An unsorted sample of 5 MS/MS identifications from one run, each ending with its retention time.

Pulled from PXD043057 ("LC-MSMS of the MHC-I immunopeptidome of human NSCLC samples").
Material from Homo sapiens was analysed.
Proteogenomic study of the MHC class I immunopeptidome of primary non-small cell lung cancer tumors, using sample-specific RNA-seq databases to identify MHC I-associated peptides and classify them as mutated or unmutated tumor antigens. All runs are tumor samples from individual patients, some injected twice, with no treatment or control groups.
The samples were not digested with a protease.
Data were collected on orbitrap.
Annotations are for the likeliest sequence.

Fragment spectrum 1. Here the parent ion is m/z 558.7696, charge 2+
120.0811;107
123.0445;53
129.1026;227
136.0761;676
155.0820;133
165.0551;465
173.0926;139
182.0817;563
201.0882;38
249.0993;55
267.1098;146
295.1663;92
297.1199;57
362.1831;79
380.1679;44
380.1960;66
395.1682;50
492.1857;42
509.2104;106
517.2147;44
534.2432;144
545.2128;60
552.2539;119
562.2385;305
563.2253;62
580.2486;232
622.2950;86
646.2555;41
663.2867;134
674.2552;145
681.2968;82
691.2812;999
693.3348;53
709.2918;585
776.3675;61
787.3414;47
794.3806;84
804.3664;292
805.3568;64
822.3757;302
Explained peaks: 182.0817 (y1 +Y), 295.1663 (y2 +L), 201.0882 (b2 +EA), 580.2486 (b5 +NQH), 709.2918 (b6 +E), 822.3757 (b7 +L), 297.1199 (b3-H2O), 562.2385 (b5-H2O), 563.2253 (b5-NH3), 691.2812 (b6-H2O), 804.3664 (b7-H2O), 805.3568 (b7-NH3), 173.0926 (a2), 552.2539 (a5), 681.2968 (a6), 794.3806 (a7), 249.0993 (internal HE-H2O), 267.1098 (internal HE), 362.1831 (internal HEL-H2O), 380.1679 (internal NQH), 380.1960 (internal HEL), 395.1682 (internal QHE), 509.2104 (internal NQHE), 136.0761 (Y immonium)
Call: EANQHELLY (secure)
Recorded at 63.7 min

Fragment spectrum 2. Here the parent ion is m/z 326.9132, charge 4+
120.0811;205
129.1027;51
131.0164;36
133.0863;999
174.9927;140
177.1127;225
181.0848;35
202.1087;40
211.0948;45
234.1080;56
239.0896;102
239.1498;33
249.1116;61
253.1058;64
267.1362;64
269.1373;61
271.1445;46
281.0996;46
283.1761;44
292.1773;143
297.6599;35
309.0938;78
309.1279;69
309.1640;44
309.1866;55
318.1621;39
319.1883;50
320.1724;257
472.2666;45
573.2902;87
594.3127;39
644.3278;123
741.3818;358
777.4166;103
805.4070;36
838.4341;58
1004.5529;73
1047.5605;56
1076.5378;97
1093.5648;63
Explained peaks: 573.2902 (y4), 644.3278 (y5 +A), 741.3818 (y6 +P), 838.4341 (y7 +P), 320.1724 (b2 +RY), 234.1080 (b3++ +M(ox)), 805.4070 (b7-CH4SO), 292.1773 (a2), 120.0811 (F immonium)
Call: RYM(ox)PPAHRNF (secure)
Recorded at 31.1 min

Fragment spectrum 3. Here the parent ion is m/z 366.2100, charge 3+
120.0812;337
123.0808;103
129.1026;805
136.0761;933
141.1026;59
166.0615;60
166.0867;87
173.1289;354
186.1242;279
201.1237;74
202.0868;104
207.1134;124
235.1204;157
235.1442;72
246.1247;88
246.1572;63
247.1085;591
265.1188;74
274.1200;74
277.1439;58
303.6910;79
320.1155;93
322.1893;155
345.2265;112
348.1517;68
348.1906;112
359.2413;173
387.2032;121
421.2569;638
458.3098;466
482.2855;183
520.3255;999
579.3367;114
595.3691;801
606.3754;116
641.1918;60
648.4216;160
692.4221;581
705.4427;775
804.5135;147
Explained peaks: 421.2569 (y3 +FRV), 520.3255 (y4 +V), 648.4216 (y5 +K), 705.4427 (y6 +G), 804.5135 (y7 +V), 265.1188 (a2), 120.0812 (F immonium), 136.0761 (Y immonium)
Call: EYVGKVFRV (secure)
Recorded at 73.4 min

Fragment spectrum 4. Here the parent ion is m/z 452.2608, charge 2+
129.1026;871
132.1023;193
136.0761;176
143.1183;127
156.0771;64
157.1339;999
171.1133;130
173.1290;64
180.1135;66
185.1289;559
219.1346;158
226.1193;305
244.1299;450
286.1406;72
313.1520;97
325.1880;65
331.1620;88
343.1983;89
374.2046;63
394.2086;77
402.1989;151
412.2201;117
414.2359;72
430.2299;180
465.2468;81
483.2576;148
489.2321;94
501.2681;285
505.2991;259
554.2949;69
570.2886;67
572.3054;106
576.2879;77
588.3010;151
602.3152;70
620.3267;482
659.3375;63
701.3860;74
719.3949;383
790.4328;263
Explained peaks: 132.1023 (y1 +L), 219.1346 (y2 +S), 505.2991 (y5 +KSA), 620.3267 (y6 +D), 719.3949 (y7 +V), 790.4328 (y8 +A), 185.1289 (b2 +LA), 343.1983 (b7++), 602.3152 (y6-H2O), 701.3860 (y7-H2O), 157.1339 (a2), 143.1183 (internal AV-CO), 171.1133 (internal AV), 244.1299 (internal DK), 286.1406 (internal AVD), 313.1520 (internal DKS-H2O), 331.1620 (internal DKS), 374.2046 (internal KSAS), 402.1989 (internal DKSA), 414.2359 (internal AVDK), 430.2299 (internal VDKS)
Call: LAVDKSASL (secure)
Recorded at 52.1 min

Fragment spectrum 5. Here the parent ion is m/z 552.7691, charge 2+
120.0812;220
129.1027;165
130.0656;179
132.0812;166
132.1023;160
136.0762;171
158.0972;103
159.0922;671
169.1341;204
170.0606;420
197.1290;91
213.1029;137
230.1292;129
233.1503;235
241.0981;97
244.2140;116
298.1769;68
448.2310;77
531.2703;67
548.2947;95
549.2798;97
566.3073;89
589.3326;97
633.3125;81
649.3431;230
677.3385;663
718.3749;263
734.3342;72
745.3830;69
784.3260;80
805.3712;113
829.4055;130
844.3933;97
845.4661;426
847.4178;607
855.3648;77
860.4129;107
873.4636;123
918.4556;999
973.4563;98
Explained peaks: 132.1023 (y1 +L), 233.1503 (y2 +T), 589.3326 (y5 +REA), 718.3749 (y6 +E), 847.4178 (y7 +E), 918.4556 (y8 +A), 829.4055 (y7-H2O), 784.3260 (b6-NH3), 855.3648 (b7-NH3), 230.1292 (a2), 159.0922 (W immonium)
Call: WAEEREATL (secure)
Recorded at 60.9 min